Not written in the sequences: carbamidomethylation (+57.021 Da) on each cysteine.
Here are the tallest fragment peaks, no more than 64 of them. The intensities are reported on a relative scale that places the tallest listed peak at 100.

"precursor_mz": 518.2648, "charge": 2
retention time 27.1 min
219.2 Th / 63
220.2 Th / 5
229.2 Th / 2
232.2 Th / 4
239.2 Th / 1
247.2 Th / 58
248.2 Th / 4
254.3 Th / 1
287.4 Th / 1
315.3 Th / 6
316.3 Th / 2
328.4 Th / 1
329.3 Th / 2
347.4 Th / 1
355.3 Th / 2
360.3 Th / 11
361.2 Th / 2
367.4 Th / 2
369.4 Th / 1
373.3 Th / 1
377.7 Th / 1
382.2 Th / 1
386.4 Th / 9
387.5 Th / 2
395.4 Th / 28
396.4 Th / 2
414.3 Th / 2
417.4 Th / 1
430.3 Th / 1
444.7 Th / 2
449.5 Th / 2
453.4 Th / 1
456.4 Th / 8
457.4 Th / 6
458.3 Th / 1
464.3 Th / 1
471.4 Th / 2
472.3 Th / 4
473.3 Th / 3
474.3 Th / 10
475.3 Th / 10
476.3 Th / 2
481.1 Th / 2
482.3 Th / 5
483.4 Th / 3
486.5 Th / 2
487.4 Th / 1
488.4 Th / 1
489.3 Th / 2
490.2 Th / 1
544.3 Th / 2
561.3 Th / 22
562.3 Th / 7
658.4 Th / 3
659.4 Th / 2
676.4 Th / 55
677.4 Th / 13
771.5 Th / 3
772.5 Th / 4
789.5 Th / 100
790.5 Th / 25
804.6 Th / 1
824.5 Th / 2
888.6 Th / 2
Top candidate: FVIDSNQGR [99%]
Monoisotopic mass: 1034.5145 Da; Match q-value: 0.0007; Protein match: ADP-ribosylation factor GTPase-activating protein effector protein 1 (AGE1, Q04412); Protein positions: 288-296; Order not shown by the fragments: N6-Q7, G8-R9
Peak assignments:
789.5 → y7
219.2 → a2
247.2 → b2
676.4 → y6
395.4 → y7(2+)
790.5 → y7 iso1
561.3 → y5
677.4 → y6 iso1
360.3 → y3 or b3
474.3 → y4
475.3 → b4
386.4 → y7-18(2+)
562.3 → b5
232.2 → y2
772.5 → y7-17
771.5 → y7-18
229.2 → b2-18
888.6 → y8
476.3 → b4 iso1

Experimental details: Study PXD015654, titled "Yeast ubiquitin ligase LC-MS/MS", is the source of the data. The origin of the sample is Saccharomyces cerevisiae. Sample conditions: material: cells; medium: synthetic complete medium (SILAC light/heavy); time: early logarithmic phase. Proteolysis was carried out with trypsin. Spectra were acquired by CID fragmentation; the instrument was LTQ Orbitrap Velos. The fragment scans are low resolution (about ±0.5 m/z).